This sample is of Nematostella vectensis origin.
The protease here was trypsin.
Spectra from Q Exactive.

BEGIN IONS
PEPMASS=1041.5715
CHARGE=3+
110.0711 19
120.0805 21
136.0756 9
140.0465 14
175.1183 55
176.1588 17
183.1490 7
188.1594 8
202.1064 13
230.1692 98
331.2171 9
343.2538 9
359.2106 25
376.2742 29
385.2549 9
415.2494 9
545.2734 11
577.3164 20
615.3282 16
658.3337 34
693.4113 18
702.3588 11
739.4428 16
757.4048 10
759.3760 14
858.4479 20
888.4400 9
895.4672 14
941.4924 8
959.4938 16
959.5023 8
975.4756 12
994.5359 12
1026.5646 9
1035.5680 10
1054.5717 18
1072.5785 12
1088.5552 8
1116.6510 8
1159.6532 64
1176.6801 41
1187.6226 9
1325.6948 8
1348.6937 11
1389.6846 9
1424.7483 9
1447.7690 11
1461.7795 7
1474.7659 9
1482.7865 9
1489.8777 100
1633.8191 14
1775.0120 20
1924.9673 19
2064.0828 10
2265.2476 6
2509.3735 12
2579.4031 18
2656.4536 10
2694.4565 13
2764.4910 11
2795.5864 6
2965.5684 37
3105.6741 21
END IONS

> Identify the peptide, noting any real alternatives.
- [+229.1629]-EANASGVTLFEGLDSILPPSRPSGLPLR: 99%

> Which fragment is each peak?
mz,ion
1489.8777,y14
230.1692,cleaved tag
1159.6532,y11-NH3
175.1183,y1
1176.6801,y11
359.2106,b1
120.0805,imm. F
1775.0120,y17
858.4479,b7
2579.4031,y25
1054.5717,b9-H2O
693.4113,y13-NH3++
615.3282,b4
739.4428,y7
1633.8191,b14
759.3760,b6
1072.5785,b9
1348.6937,b11
2764.4910,y27
702.3588,b5
1035.5680,p-H2O+++
385.2549,y3
331.2171,a1
959.5023,b8
941.4924,b8-H2O
2265.2476,y21